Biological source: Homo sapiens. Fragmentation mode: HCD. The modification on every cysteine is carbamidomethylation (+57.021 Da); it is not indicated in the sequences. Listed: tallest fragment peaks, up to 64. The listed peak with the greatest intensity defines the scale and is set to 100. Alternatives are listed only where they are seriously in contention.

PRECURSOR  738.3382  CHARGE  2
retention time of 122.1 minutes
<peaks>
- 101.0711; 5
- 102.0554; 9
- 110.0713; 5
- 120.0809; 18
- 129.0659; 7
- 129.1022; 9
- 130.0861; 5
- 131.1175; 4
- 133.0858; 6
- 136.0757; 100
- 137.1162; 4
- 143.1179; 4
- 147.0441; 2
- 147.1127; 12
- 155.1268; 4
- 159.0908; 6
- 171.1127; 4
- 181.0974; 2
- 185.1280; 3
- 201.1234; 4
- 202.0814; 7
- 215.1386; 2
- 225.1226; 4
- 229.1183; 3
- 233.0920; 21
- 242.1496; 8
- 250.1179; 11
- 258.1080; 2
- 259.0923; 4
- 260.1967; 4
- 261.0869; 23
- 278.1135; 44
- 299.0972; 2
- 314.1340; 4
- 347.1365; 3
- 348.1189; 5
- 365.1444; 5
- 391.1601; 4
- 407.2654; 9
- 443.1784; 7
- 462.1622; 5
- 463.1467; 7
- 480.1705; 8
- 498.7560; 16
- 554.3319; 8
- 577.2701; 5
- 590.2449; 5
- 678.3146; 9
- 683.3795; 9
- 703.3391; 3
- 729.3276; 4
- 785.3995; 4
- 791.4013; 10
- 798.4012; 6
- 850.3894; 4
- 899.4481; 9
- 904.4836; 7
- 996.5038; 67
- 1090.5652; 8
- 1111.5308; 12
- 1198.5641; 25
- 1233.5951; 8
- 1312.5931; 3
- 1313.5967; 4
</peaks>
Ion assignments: y1 147.11 | y2 260.20 | y3 407.27 | y4 554.33 | y5 683.38 | y6 798.40 | y7 899.45 | y8 996.50 | y8^2+ 498.76 | y9 1111.53 | y10 1198.56 | y11 1312.59 | b2 278.11 | b3 365.14 | b4 480.17 | y1-H2O 129.10 | y1-NH3 130.09 | b2-NH3 261.09 | b3-H2O 347.14 | b3-NH3 348.12 | b4-H2O 462.16 | b4-NH3 463.15 | a2 250.12 | precursor-H2O^2+ 729.33 | int. NS 202.08 | int. DPT 314.13 | int. PTDE 443.18 | int. PTDEF 590.24 | Imm-E 102.06 | Imm-F 120.08 | Imm-Y 136.08 | y11 13C 1313.60
Proposed peptides: {"YNSDPTDEFFLK": 0.99}
Precursor mass error: +0.2 ppm
Source protein: Collagen alpha-3(VI) chain (COL6A3, P12111)
Order not fixed by the main ion series: none